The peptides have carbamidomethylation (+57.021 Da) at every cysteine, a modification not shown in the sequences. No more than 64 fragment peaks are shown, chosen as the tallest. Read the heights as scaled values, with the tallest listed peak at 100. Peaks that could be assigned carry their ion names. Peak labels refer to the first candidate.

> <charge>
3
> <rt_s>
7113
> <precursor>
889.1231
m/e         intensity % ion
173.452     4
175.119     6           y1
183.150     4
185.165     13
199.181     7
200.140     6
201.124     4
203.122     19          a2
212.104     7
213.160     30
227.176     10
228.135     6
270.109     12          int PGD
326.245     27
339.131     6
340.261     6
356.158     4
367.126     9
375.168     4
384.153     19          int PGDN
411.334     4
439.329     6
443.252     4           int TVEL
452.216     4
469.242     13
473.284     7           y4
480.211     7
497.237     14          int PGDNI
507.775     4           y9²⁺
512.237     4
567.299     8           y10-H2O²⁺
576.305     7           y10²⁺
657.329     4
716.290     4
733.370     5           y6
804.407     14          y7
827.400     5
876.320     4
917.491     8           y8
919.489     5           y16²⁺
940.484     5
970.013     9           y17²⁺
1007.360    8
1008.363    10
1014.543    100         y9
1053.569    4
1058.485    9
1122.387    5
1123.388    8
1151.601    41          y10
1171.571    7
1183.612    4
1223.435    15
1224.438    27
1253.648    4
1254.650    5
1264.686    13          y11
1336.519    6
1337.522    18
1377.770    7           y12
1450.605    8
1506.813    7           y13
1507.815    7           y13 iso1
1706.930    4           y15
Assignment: VMPGDNITMTVELIHPIAMEQGLR
Chance of being right: 99%
PTMs: none; Elemental formula: C115H193N31O35S3; Monoisotopic mass: 2664.3438 Da; Mass error: +1.4 ppm; Cleavages seen: 13 of 23; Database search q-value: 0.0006; Organism: Fusobacterium nucleatum; Precursor neutral mass: 2664.347 Da; Specificity: one end was not made by the enzyme

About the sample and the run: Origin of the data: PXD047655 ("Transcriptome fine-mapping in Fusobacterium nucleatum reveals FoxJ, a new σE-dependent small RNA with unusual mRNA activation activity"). The sample comes from Fusobacterium nucleatum subsp. nucleatum ATCC 23726. Experimental condition: strain: ATCC 23726; material: cells; genome: NZ_CP028109.1. Proteolytic enzyme: trypsin. The peptide ions were fragmented by HCD; the mass spectrometer was Orbitrap Fusion.